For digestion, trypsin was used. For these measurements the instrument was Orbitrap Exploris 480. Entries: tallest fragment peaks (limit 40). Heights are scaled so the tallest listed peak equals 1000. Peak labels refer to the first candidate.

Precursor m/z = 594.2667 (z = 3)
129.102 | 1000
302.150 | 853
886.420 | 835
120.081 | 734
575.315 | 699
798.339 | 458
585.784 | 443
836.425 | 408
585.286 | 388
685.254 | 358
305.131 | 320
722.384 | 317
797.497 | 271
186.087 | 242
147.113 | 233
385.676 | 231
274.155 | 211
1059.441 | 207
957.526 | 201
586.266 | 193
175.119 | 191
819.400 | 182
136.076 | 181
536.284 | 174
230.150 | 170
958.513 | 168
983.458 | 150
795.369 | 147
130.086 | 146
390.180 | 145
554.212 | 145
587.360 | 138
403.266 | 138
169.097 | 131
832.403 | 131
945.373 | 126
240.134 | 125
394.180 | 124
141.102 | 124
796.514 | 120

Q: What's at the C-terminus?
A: The residue is lysine (K).

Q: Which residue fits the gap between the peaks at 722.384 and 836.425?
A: The interval measures 114.041 and matches asparagine (N), residue mass 114.043.

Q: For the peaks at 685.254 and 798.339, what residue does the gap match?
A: Spacing 113.085 -> leucine or isoleucine (L/I), residue mass 113.084.

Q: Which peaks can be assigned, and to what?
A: 147.11 -> y1 +K, 403.27 -> y3 +QK, 575.32 -> y5 +GD, 722.38 -> y6 +F, 836.43 -> y7 +N, 983.46 -> y8 +M(ox), 186.09 -> b2 +AN, 394.18 -> b4 +AH, 554.21 -> b5 +C(cam), 685.25 -> b6 +M, 798.34 -> b7 +L, 945.37 -> b8 +M(ox), 129.10 -> y1-H2O, 130.09 -> y1-NH3, 819.40 -> y7-NH3, 120.08 -> immonium F

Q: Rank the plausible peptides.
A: ANAHC(cam)MLM(ox)NFGDQKK
Match confidence: 99%
Close rivals: n/a

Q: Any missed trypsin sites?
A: Yes: after K14 (1 in all).

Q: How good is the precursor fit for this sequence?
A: The mass error is -4.0 ppm, as the calculated m/z is 594.2691.